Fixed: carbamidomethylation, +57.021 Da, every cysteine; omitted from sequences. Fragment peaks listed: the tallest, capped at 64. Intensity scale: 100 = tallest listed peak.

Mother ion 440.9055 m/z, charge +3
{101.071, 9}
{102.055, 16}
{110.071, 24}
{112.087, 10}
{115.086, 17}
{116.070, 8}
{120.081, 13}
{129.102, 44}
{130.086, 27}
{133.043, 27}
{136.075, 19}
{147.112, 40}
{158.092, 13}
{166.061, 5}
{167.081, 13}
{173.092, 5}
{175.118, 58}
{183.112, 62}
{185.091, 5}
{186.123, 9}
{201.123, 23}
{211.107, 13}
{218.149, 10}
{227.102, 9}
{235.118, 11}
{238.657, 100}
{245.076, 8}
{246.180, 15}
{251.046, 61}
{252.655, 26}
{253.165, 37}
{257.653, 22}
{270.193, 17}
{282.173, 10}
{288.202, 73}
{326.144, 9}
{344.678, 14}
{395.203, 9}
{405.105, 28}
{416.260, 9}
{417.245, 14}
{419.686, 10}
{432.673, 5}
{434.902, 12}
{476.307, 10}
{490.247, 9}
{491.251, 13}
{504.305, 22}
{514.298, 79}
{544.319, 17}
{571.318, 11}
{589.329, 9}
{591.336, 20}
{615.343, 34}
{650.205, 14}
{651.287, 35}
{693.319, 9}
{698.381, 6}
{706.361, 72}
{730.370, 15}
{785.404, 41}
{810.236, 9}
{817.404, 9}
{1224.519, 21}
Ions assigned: y(1) (175.12); y(2) (288.20); y(3) (417.25); y(4) (514.30); y(4)^2 (257.65); y(5) (615.34); y(6) (730.37); y(7) (817.40); b(2) (270.19); b(4) (504.31); b(4)^2 (252.66); b(5) (591.34); b(6) (706.36); y(1)-NH3 (158.09); b(2)-NH3 (253.17); b(6)-H2O^2 (344.68); b(7)-H2O^2 (395.20); a(4) (476.31); parent-H2O^3 (434.90); int PE (227.10); int PH (235.12); imm. E (102.06); imm. H (110.07); imm. R-NH3 (112.09)
Rank 1: IRPHSDTPEIR, probability 99%
Modifications: none
Molecular formula: C56H93N19O18
Precursor error: +0.1 ppm
Intensity explained: 44%
Backbone bonds with an ion: 8 of 10
From protein: TRAF2 and NCK-interacting protein kinase (TNIK, Q9UKE5)
Position in protein: 1030-1040
Species: Homo sapiens
Specificity: one end was not made by the enzyme

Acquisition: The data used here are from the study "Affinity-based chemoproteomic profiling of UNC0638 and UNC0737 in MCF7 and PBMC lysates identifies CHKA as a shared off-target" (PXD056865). The sample was sourced from Homo sapiens. Recorded for this sample: strain: peripheral blood mononuclear cells; material: whole cell lysate; extract: affinity pull-down on immobilised UNC0965 (biotinylated UNC0638). enzyme=trypsin. Instrument | Q Exactive. Fragment peaks have been charge-reduced to 1+ wherever their charge could be determined.